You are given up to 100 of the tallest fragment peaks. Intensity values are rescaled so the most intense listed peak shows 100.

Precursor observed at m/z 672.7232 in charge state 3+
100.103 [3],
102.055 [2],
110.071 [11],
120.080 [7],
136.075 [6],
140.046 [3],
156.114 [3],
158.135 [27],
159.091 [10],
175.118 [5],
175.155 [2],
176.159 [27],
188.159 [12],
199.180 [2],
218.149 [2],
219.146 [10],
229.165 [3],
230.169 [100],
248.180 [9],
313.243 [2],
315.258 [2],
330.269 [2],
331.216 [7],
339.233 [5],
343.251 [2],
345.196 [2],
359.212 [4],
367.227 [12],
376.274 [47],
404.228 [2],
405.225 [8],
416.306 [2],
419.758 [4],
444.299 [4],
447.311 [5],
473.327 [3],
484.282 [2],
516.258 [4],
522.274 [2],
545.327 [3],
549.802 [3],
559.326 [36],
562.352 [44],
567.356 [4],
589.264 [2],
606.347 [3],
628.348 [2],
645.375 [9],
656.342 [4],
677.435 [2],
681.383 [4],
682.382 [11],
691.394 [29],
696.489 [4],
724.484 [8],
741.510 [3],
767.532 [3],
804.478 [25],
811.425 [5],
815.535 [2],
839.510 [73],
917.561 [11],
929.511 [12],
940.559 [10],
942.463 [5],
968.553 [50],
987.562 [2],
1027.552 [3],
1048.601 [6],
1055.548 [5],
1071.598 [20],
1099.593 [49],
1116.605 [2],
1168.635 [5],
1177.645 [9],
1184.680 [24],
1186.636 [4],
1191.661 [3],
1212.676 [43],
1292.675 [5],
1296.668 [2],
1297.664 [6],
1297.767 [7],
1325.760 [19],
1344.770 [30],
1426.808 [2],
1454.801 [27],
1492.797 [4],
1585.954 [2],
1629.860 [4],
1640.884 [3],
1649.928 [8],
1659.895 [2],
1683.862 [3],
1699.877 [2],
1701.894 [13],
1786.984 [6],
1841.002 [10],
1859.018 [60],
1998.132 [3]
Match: (tmt)-HK(tmt)DEMLLEWK(tmt)
Confidence: 0.99
Mods: a TMT 6/10/11-plex tag on the N-terminus, a TMT 6/10/11-plex tag on K2 and a TMT 6/10/11-plex tag on K10 | Chemical formula: C84[13C]12H153N18[15N]3O23S | Precursor error: -0.2 ppm | Bond coverage: 9 of 9 | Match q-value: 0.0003 | Taxon: Nematostella vectensis | Residues the ladder does not order: none
Annotated peaks: 230.169: intact tag | 839.510: b3 | 968.553: b4 | 1099.593: b5 | 376.274: y1 | 562.352: y2 | 1212.676: b6 | 691.394: y3 | 1454.801: b8 | 804.478: y4 | 1184.680: a6 | 1071.598: a5 | 1325.760: b7 | 367.227: b1 | 110.071: Imm-H | 917.561: y5 | 940.559: a4 | 159.091: Imm-W | 1177.645: y7 | 724.484: b2 | 1649.928: y9 | 1297.767: a7 | 1048.601: y6 | 1292.675: y8 | 339.233: a1 | 696.489: a2 | 545.327: y2-NH3 | 1640.884: b9 | 102.055: Imm-E | 1426.808: a8

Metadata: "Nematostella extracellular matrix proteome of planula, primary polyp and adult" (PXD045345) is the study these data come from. Sample source (organism): Nematostella vectensis. Sample conditions: material: decellularized mesoglea (extracellular matrix). Protein digestion was performed with trypsin. Instrument: Q Exactive.